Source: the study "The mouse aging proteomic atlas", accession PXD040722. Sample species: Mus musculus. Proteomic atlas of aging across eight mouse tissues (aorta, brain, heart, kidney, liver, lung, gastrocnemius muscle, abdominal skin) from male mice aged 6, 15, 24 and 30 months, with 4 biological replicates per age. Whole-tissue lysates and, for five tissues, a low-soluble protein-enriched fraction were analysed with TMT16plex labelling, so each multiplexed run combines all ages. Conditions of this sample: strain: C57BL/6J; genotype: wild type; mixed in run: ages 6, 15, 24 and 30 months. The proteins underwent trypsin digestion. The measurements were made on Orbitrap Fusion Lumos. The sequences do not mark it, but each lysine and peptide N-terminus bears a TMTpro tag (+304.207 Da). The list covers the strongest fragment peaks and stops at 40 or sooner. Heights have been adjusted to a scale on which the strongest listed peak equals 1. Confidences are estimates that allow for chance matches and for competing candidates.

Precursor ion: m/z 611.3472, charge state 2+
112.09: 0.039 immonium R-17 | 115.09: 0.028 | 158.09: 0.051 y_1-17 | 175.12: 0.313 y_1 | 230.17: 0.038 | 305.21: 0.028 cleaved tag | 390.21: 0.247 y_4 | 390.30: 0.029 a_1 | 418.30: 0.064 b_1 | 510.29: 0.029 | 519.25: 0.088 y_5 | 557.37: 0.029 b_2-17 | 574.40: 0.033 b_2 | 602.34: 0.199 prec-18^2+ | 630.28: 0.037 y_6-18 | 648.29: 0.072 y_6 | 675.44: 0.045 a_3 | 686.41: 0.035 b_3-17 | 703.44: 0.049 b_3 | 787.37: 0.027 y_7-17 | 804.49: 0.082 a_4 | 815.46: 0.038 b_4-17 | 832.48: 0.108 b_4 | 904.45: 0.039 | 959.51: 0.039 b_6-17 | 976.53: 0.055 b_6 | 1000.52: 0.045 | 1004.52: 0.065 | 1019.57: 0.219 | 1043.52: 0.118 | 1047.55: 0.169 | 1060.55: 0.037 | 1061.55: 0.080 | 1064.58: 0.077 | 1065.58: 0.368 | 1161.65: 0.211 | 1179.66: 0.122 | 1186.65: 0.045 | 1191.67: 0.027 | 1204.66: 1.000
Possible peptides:
#1 IREESGAR	99%
PTMs: only the fixed ones
Elemental formula: C44[13C]7H89N15[15N]2O17
Mass error: +0.0 ppm
Intensity explained: 39%
Bond coverage: 6 of 7
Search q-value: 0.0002
From protein: Poly(rC)-binding protein 1 (Pcbp1, P60335)
Neutral mass: 1220.680 Da
Order not fixed by the main ion series: S5-G6